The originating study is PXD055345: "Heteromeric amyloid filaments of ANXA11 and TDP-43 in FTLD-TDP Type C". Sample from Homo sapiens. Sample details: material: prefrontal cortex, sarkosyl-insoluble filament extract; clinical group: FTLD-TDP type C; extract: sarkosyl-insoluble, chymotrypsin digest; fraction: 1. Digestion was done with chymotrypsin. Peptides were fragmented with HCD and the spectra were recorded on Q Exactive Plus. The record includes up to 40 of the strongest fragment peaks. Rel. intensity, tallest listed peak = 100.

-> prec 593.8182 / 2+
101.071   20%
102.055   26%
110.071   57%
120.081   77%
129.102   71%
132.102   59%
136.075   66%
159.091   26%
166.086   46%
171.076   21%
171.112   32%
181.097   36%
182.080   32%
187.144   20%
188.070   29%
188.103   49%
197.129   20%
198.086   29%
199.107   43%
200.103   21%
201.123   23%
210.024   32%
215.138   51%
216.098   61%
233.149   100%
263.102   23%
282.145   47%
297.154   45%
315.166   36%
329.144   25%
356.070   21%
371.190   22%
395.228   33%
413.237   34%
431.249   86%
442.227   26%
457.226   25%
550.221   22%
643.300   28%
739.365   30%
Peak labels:
132.10  y1
233.15  y2
431.25  y4
216.10  b2
315.17  b3
643.30  b6
215.14  y2-H2O
413.24  y4-H2O
198.09  b2-H2O
297.15  b3-H2O
739.37  b7-NH3
188.10  a2
329.14  int. AQE
371.19  int. QEL
442.23  int. AQEL
101.07  imm(Q)
102.06  imm(E)
Best hit: NTVAQELPTTL, 99%
Bonds covered: 6 of 10
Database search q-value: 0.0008
From protein: Protein SON (SON, P18583)
Position in protein: 685-695
Organism: Homo sapiens
Neutral mass: 1185.622 Da
Stretches of unproven order: N1-T2, A4-E6, P8-T9